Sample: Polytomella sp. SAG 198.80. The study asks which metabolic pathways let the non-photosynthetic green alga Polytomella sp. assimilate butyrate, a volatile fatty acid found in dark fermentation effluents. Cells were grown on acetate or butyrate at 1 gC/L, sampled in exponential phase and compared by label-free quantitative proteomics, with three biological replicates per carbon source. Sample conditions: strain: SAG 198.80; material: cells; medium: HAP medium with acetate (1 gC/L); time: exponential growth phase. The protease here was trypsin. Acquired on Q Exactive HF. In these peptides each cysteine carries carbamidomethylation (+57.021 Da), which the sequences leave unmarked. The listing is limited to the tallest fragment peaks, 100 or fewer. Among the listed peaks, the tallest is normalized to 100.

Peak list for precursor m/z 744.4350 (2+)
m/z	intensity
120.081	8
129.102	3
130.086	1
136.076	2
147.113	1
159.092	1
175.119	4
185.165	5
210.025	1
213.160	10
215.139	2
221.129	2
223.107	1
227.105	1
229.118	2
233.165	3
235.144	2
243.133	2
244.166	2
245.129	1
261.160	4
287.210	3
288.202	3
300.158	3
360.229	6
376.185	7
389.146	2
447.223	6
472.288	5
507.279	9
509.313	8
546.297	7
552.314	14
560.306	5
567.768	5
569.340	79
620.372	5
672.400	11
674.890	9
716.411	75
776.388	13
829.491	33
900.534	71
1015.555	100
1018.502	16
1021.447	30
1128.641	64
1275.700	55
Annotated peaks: 175.119 y1 | 288.202 y2 | 472.288 y4 | 569.340 y5 | 716.411 y6 | 829.491 y7 | 900.534 y8 | 1015.555 y9 | 1128.641 y10 | 1275.700 y11 | 213.160 b2 | 360.229 b3 | 552.314 y5-NH3 | 185.165 a2 | 229.118 internal LD | 233.165 internal LF-CO | 245.129 internal FP | 261.160 internal LF | 300.158 internal LDA | 376.185 internal FLD | 447.223 internal FLDA | 120.081 immonium F
Matches:
#1 VLFLDALFPPSLR, very strong, 99%
Modifications: none; Calculated monoisotopic mass: 1486.8548 Da; Neutral mass: 1486.855 Da